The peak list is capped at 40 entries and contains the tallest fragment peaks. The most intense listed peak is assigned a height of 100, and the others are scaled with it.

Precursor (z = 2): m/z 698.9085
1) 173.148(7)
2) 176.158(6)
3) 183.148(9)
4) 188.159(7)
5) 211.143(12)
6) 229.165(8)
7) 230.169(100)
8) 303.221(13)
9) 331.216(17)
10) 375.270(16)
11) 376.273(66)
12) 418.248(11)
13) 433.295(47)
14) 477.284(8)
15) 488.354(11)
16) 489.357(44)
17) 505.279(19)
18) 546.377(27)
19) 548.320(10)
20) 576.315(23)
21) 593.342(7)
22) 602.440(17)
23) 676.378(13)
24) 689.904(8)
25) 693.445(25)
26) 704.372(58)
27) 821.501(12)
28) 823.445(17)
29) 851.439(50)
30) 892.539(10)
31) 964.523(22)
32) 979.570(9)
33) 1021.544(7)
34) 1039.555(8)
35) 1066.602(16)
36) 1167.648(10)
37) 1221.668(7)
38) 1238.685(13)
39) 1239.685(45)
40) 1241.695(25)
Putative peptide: [+229.1629]-TSSAQFIGK[+229.1629]
Estimated confidence: firm, 99%
PTMs: a TMT 6/10/11-plex tag on the N-terminus and a TMT 6/10/11-plex tag on K9; Chemical formula: C57[13C]8H107N13[15N]2O18; Explained intensity: 70%; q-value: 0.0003
Marked peaks:
cleaved tag	230.169
y1	376.273
b5	704.372
b6	851.439
y2	433.295
y3	546.377
y4	693.445
b4	576.315
b7	964.523
b3	505.279
a6	823.445
b1	331.216
y8	1066.602
a1	303.221
a5	676.378
y5	821.501
b2	418.248
y6	892.539
a4	548.320
y7	979.570
p-H2O^2	689.904
a3	477.284
b8	1021.544

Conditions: Protein cleavage by trypsin. The experiment used HCD for fragmentation.